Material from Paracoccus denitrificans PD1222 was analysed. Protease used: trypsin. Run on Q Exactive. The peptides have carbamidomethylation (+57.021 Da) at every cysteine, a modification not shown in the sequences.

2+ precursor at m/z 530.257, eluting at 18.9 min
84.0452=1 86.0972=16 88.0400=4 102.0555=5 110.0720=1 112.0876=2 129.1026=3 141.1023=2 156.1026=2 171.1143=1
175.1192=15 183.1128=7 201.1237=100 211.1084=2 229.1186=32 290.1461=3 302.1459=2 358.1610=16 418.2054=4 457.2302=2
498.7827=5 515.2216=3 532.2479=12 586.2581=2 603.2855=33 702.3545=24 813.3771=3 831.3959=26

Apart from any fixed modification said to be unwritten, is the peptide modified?
None.

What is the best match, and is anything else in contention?
DIEVANQDR (prob. 99%)

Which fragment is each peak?
m/z 201.1237: a_2
m/z 603.2855: y_5
m/z 229.1186: b_2
m/z 831.3959: y_7
m/z 702.3545: y_6
m/z 86.0972: imm L/I
m/z 358.1610: b_3
m/z 175.1192: y_1
m/z 532.2479: y_4
m/z 102.0555: imm E
m/z 418.2054: y_3
m/z 88.0400: a_1
m/z 290.1461: y_2
m/z 515.2216: y_4-NH3
m/z 457.2302: b_4
m/z 211.1084: b_2-H2O
m/z 586.2581: y_5-NH3
m/z 302.1459: y_5++
m/z 112.0876: imm R-NH3
m/z 171.1143: VA internal
m/z 84.0452: imm E-H2O

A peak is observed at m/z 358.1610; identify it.
mz=358.1610; ion=b_3; description=the first 3 residues (DIE), charge 1+

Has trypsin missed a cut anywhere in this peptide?
No missed sites.

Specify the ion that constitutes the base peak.
The annotation at m/z 201.1237 is a_2, which stands for the first 2 residues (DI), charge 1+, minus CO.